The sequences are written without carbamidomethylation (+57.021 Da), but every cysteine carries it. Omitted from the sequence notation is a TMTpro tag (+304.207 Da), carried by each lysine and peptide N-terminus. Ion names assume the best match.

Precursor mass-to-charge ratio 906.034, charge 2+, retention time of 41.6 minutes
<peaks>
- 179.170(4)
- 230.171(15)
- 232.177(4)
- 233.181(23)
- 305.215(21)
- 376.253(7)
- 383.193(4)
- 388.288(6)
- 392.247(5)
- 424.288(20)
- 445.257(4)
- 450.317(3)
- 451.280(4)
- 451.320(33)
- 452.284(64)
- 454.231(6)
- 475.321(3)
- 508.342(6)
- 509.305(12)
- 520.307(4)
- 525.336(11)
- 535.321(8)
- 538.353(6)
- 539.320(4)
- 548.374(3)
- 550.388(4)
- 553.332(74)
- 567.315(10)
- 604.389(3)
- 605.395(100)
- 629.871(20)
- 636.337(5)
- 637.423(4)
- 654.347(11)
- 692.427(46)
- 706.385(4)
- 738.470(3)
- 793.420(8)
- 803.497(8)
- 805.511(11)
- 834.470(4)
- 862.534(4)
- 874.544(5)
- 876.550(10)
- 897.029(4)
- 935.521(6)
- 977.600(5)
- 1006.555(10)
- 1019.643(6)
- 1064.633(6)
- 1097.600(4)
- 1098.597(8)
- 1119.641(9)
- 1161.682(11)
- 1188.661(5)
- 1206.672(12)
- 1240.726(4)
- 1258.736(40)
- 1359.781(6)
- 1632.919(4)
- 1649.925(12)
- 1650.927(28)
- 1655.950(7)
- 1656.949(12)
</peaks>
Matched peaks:
305.215 whole tag
383.193 int. TPPS
424.288 a1
451.320 y1
452.284 b1
454.231 int. PPSTA
508.342 y2
525.336 a2
535.321 b2-H2O
553.332 b2
567.315 int. PPSTAL
605.395 y3
629.871 y10^2
692.427 y4
805.511 y5
834.470 b5
876.550 y6
897.029 prec-H2O^2
935.521 b6
977.600 y7
1006.555 b7
1064.633 y8
1119.641 b8
1161.682 y9
1188.661 b9-H2O
1206.672 b9
1240.726 y10-H2O
1258.736 y10
1359.781 y11
Suggested sequence: FTPPSTALSPGK
Reliability: confident, 99%
Mods: only the fixed ones
Elemental formula: C71[13C]14H137N15[15N]4O23
Share of listed intensity explained: 69%
Backbone bonds with an ion: 11 of 11
From protein: Runt-related transcription factor 1 (RUNX1, Q01196)
Residues: 13-24
Precursor neutral mass: 1810.053 Da
Residues whose order the peaks leave open: none

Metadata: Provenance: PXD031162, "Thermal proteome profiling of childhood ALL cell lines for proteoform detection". The sample was obtained from Homo sapiens. Cells heated 3 min at 8 temperatures (41–63 °C), freeze-thaw lysis, soluble fraction digested with Lys-C/trypsin, TMTpro 16-plex labeled (two cell lines per set), HiRIEF fractionation (pI 3-10), nanoLC C18 on Q Exactive HF, DDA top5 HCD. Sample conditions: material: cells; health: childhood B cell precursor acute lymphoblastic leukemia; extract: soluble protein after heat treatment; fraction: 56. Digestion enzyme: trypsin. Precursors were fragmented using HCD; instrument: Q Exactive HF.